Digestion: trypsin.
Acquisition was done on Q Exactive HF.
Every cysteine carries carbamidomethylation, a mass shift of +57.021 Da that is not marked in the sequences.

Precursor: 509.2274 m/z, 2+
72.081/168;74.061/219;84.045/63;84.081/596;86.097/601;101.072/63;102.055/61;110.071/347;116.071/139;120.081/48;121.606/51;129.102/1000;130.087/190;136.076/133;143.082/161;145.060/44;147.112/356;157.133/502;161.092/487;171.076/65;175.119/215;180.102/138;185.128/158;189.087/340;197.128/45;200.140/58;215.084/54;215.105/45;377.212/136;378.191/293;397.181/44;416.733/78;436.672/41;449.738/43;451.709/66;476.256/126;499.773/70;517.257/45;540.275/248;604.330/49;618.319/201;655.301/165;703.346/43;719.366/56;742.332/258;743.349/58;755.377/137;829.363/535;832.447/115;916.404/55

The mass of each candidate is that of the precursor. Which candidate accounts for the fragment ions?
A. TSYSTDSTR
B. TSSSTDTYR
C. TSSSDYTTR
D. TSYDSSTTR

TSSSDYTTR (C). For the b and y ions, the match counts are 4 for A, 6 for B, 8 for C and 5 for D.

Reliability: 0.99
Peak assignments: 74.061 (a1), 136.076 (imm Y), 161.092 (a2), 171.076 (b2-18), 175.119 (y1), 189.087 (b2), 377.212 (y3), 540.275 (y4), 655.301 (y5), 742.332 (y6), 829.363 (y7), 916.404 (y8)